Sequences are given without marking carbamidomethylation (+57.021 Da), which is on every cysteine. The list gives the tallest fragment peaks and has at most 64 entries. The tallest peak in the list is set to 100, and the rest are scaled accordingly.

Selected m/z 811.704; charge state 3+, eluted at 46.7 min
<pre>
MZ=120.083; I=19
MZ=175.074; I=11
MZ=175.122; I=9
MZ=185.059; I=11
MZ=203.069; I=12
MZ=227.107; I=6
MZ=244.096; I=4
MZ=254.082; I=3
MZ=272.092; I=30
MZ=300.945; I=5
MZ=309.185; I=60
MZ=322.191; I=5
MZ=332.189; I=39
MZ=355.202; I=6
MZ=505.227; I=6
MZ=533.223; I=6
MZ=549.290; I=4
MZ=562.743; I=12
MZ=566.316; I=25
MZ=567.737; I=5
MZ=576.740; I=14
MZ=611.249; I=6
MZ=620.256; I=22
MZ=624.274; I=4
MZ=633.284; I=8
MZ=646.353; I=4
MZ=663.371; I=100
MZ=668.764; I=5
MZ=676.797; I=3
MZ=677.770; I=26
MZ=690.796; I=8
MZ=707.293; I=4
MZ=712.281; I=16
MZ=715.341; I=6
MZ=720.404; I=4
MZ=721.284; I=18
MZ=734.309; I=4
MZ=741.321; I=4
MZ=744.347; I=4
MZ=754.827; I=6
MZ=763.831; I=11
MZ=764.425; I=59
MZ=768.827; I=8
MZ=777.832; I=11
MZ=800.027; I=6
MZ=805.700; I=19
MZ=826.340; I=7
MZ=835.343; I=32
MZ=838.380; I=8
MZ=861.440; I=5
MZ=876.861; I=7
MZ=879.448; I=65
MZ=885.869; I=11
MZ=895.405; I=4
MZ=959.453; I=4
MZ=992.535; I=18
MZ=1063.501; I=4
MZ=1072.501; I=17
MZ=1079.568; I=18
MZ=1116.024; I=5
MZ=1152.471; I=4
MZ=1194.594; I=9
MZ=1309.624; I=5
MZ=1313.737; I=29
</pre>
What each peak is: 663.371 (y5) | 879.448 (y7) | 764.425 (y6) | 332.189 (y5++) | 835.343 (b16++) | 272.092 (b3-H2O) | 677.770 (b13++) | 566.316 (y4) | 620.256 (b12++) | 120.083 (F immonium) | 805.700 (precursor-H2O+++) | 721.284 (b14++) | 1079.568 (y9) | 992.535 (y8) | 1072.501 (y19++) | 712.281 (b14-H2O++) | 562.743 (b11++) | 203.069 (b2) | 175.074 (a2) | 777.832 (b15++) | 185.059 (b2-H2O) | 885.869 (b17++) | 1194.594 (y10) | 175.122 (y1) | 838.380 (b8) | 768.827 (b15-H2O++) | 826.340 (b16-H2O++) | 876.861 (b17-H2O++) | 505.227 (b10++) | 227.107 (PE internal) | 611.249 (b12-H2O++) | 715.341 (y19+++) | 355.202 (PEK internal) | 668.764 (b13-H2O++) | 861.440 (y7-H2O) | 1309.624 (y11) | 1116.024 (y20++) | 322.191 (y2) | 959.453 (y17++) | 895.405 (b9) | 744.347 (y20+++) | 1063.501 (y19-H2O++) | 549.290 (y4-NH3)
What it could be:
#1 DSSPEKGHGNDDDSLDTPPFFR, probability 0.99
Mods: none
Chemical formula: C103H149N29O40
Cleavages seen: 16 of 21
Protein match: Cell division protein FtsZ (ftsZ, A0AAW8R9A9)
Location: 398-419
Taxon: Carnobacterium divergens
Measured neutral mass: 2432.090 Da

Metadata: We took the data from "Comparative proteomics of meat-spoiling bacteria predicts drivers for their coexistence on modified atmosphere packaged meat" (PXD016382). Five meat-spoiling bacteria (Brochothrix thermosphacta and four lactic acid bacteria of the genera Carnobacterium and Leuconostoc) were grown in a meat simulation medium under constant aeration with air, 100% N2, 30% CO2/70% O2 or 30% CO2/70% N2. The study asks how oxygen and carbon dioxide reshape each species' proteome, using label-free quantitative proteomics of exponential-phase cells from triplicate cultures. Recorded for this sample: material: bacterial cells; medium: meat simulation medium; time: exponential growth phase. Protease for the digest: trypsin. Fragmentation was carried out by HCD, with Q Exactive HF-X as the instrument.